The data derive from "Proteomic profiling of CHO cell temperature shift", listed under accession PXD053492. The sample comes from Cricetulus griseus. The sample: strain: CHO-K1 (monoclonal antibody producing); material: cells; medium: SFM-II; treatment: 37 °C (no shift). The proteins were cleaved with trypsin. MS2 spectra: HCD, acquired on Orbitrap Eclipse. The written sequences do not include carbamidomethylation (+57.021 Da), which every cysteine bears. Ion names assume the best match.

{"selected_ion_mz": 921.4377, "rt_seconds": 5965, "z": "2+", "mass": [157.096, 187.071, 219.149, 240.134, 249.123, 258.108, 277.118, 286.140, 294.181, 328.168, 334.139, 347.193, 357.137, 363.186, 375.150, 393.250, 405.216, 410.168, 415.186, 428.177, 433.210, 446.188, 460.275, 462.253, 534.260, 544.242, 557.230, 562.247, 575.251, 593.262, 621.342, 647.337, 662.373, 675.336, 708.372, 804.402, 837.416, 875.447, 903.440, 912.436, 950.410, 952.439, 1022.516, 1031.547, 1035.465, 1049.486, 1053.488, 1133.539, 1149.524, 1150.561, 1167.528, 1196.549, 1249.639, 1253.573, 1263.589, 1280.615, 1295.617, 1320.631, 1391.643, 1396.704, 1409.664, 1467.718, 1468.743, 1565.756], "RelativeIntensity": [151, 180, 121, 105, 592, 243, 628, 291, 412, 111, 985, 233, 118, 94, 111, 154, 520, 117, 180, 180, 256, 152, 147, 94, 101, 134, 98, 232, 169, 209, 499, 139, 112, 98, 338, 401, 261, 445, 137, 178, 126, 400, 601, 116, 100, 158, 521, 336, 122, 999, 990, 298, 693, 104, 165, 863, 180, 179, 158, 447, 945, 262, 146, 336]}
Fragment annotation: 294.181: y2; 393.250: y3; 621.342: y5; 708.372: y6; 837.416: y7; 952.439: y8; 1053.488: y9; 1167.528: y10; 1280.615: y11; 1409.664: y12; 1565.756: y14; 277.118: b2; 334.139: b3; 433.210: b4; 562.247: b5; 675.336: b6; 1035.465: y9-H2O; 1149.524: y10-H2O; 1263.589: y11-NH3; 1391.643: y12-H2O; 544.242: b5-H2O; 249.123: a2; 647.337: a6; 912.436: precursor-H2O^2+; 157.096: int. GV; 187.071: int. EG; 286.140: int. EGV; 328.168: int. PMV
Call: FEGVELNTDESPMVFK [90%]
Mods: none
Calculated monoisotopic mass: 1840.8553 Da
Error: +3.0 ppm
Explained intensity: 54%
Backbone bonds with an ion: 12 of 15
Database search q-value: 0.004
Order not shown by the fragments: F1-E2, P12-M13, F15-K16
Probable second peptide in the scan: STGEAFVQFASQEIAEK (2+, m/z 921.45): 347.193: y3; 375.150: b4; 446.188: b5; 460.275: y4; 875.447: y8; 1022.516: y9; 1249.639: y11; 1253.573: b12; 1396.704: y12